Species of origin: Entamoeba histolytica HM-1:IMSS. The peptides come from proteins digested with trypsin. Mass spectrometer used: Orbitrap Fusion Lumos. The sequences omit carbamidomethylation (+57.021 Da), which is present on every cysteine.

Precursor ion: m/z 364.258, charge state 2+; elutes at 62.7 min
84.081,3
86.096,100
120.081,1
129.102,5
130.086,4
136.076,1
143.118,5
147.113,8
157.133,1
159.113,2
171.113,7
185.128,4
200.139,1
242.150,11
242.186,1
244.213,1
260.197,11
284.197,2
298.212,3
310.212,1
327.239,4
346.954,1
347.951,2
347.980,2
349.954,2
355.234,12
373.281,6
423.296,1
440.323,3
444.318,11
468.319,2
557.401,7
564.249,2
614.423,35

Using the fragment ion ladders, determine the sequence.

Precursor at m/z 364.258 and 2+, hence neutral mass 726.501 Da.

Beginning at water plus a proton (19.018), read the y ions from the C-terminus:
y1 147.113: +128.095 = K
y2 260.197: +113.084 = L/I
y3 373.281: +113.084 = L/I
y4 444.318: +71.037 = A
y5 557.401: +113.083 = L/I
y6 614.423: +57.022 = G
From the final y ion to the full peptide (MH+): 113.09 = L/I

b series, N-terminal residue first, counted from a proton (1.007):
b2 171.113: +170.106 = a gap that may be A + V, or G + L/I (this step gives no order)
b3 284.197: +113.084 = L/I
b4 355.234: +71.037 = A
b5 468.319: +113.085 = L/I
MH+ - H2O - last b ion: 241.18 = a gap that may be K + L/I (this step gives no order)

Matched to LGIALLK, 726.500 Da calc. These steps cannot tell L from I.

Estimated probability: 0.99
Explained peaks: 84.081 K-NH3 immonium, 86.096 L/I immonium, 129.102 y1-H2O+, 130.086 y1-NH3+, 143.118 a2+, 147.113 y1+, 157.133 int. IA-CO, 171.113 b2+, 185.128 int. IA, 242.150 int. GIA, 242.186 y2-H2O+, 260.197 y2+, 284.197 b3+, 298.212 int. IAL, 327.239 a4+, 355.234 b4+, 373.281 y3+, 440.323 a5+, 444.318 y4+, 468.319 b5+, 557.401 y5+, 614.423 y6+